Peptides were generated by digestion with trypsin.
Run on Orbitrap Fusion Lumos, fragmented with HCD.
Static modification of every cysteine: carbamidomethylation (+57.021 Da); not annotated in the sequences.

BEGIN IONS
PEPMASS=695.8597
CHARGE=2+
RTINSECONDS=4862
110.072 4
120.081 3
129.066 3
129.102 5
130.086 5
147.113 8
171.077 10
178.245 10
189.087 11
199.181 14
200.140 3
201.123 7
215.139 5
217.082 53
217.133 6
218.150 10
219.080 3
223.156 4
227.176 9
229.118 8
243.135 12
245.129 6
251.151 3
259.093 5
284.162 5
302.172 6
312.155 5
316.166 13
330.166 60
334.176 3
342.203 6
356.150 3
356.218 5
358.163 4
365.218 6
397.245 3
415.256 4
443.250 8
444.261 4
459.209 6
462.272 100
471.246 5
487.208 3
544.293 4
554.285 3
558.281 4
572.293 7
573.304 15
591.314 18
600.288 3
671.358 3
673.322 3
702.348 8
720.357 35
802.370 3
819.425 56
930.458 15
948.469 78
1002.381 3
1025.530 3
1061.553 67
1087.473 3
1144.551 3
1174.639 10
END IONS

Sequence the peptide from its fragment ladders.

The precursor's neutral mass is 1389.705 Da, given m/z 695.8597 and charge 2+.

y series, reading in from the C-terminus, initial value water plus a proton (19.018):
y1 147.113: +128.095 = K
y2 218.150: +71.037 = A
y3 365.218: +147.068 = F
y4 462.272: +97.054 = P
y5 591.314: +129.042 = E
y6 720.357: +129.043 = E
y7 819.425: +99.068 = V
y8 948.469: +129.044 = E
y9 1061.553: +113.084 = L/I
y10 1174.639: +113.086 = L/I
Step from the final y ion to the whole peptide (MH+): 216.07 = a gap that could be D + T, or E + S

b series | from N-terminus | start H+ (1.007):
b2 217.082: +216.075 = a gap that could be D + T, or E + S
b3 330.166: +113.084 = L/I
b4 443.250: +113.084 = L/I
b5 572.293: +129.043 = E
b6 671.358: +99.065 = V

From these steps alone: <216.075>LLEVEEPFAK. Each L may be isoleucine.

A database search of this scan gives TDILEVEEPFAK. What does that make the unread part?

216.075: TD, 216.075 by calculation
The peptide's calculated mass is 1389.703 Da.

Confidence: almost certain
Marked peaks:
imm F	120.081
y1-H2O	129.102
y1-NH3	130.086
y1	147.113
a2	189.087
internal-IL-CO	199.181
y2-H2O	200.140
y2-NH3	201.123
internal-LE-CO	215.139
b2	217.082
internal-PF-CO	217.133
y2	218.150
internal-IL	227.176
internal-DI	229.118
internal-LE	243.135
internal-PF	245.129
internal-EE	259.093
a3	302.172
b3-H2O	312.155
internal-PFA	316.166
b3	330.166
internal-DIL	342.203
internal-ILE	356.218
internal-EVE	358.163
y3	365.218
a4	415.256
b4	443.250
y4-H2O	444.261
y4	462.272
internal-DILE	471.246
internal-EVEE	487.208
b5-H2O	554.285
b5	572.293
y5-H2O	573.304
y5	591.314
b6	671.358
y6-H2O	702.348
y6	720.357
y7	819.425
y8-H2O	930.458
y8	948.469
y9	1061.553
y10	1174.639